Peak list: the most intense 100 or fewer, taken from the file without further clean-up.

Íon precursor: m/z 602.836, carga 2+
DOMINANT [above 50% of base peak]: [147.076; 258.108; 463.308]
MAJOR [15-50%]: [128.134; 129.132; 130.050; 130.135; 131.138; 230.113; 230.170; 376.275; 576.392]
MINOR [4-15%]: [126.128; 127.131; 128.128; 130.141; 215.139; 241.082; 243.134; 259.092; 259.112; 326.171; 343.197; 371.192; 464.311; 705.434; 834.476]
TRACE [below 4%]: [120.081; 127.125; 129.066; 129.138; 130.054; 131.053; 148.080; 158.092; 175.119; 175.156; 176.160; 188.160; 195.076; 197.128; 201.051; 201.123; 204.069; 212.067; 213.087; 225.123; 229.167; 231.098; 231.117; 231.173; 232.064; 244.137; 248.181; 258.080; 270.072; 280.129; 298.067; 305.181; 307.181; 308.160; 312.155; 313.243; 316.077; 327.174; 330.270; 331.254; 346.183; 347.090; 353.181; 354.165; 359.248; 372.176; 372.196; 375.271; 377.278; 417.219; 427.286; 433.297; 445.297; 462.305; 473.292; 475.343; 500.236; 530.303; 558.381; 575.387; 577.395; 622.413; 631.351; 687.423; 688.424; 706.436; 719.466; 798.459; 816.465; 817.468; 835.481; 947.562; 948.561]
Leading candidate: EQIEELSK(+229.16)
Match probability: 0.99
Alternatives: nothing close
Formula: C49[13C]4H90N11[15N]O19 | Backbone bonds with an ion: 6 of 7 | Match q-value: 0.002 | Precursor neutral mass: 1203.657 Da | Order taken from the database: E1-Q2
Peak labels: 126.128 is reporter ion, 127.125 is reporter ion, 127.131 is reporter ion, 128.128 is reporter ion, 128.134 is reporter ion, 129.132 is reporter ion, 129.138 is reporter ion, 130.135 is reporter ion, 130.141 is reporter ion, 131.138 is reporter ion, 201.123 is int. LS, 215.139 is int. IE-28, 225.123 is int. IE-18, 230.113 is a2, 230.170 is whole tag, 231.098 is int. EE-28, 231.117 is a2 iso1, 231.173 is whole tag iso1, 241.082 is b2-17, 243.134 is int. IE, 244.137 is int. IE iso1, 258.108 is b2, 259.092 is int. EE, 259.112 is b2 iso1, 343.197 is a3, 353.181 is b3-18, 354.165 is b3-17, 359.248 is y1-17, 371.192 is b3, 372.176 is int. IEE, 372.196 is b3 iso1, 376.275 is y1, 377.278 is y1 iso1, 445.297 is y2-18, 463.308 is y2, 464.311 is y2 iso1, 500.236 is b4, 558.381 is y3-18, 576.392 is y3, 577.395 is y3 iso1, 687.423 is y4-18, 688.424 is y4-18 iso1, 705.434 is y4, 706.436 is y4 iso1, 816.465 is y5-18, 817.468 is y5-18 iso1, 834.476 is y5, 835.481 is y5 iso1, 947.562 is y6, 948.561 is y6 iso1

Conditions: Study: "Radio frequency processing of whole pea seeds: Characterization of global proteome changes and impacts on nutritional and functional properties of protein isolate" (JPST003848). Origin (species): Lathyrus oleraceus subsp. oleraceus. Recorded for this sample: material: seed protein isolate. Digested with trypsin. Instrument = Q Exactive; fragmentation = HCD.